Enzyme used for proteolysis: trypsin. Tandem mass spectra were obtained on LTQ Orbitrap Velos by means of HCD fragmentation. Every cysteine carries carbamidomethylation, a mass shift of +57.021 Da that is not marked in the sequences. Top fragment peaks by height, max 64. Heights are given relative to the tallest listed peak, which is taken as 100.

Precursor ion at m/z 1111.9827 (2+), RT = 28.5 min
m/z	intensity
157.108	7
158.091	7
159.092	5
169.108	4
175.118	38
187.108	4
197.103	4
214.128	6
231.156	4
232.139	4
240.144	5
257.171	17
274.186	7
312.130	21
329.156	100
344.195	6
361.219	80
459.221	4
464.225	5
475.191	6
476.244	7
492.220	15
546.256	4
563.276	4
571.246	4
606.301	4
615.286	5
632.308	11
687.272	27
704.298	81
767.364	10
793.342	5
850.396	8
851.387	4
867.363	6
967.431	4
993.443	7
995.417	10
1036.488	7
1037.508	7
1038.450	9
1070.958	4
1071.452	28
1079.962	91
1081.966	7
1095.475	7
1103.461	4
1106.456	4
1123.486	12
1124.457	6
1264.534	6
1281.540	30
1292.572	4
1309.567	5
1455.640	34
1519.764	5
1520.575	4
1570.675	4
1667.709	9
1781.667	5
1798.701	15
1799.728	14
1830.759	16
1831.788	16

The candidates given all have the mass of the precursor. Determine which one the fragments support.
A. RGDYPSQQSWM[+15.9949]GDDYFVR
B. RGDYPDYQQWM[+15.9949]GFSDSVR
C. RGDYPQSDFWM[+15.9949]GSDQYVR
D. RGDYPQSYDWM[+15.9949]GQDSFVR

The answer is RGDYPDYQQWM[+15.9949]GFSDSVR, option B.

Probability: 0.99
Fragment assignments:
ion	m/z
y1-H2O	157.108
y1-NH3	158.091
Imm-W	159.092
y1	175.118
internal-SV	187.108
b2-NH3	197.103
b2	214.128
y2	274.186
b3-NH3	312.130
b3	329.156
y3-NH3	344.195
y3	361.219
y4-NH3	459.221
a4	464.225
b4-NH3	475.191
y4	476.244
b4	492.220
y5-NH3	546.256
y5	563.276
b6-NH3	687.272
b6	704.298
y7	767.364
b7	867.363
b8	995.417
y9-CH4SO	1036.488
a9	1095.475
prec-NH3^2	1103.461
b9-NH3	1106.456
b9	1123.486
b10	1309.567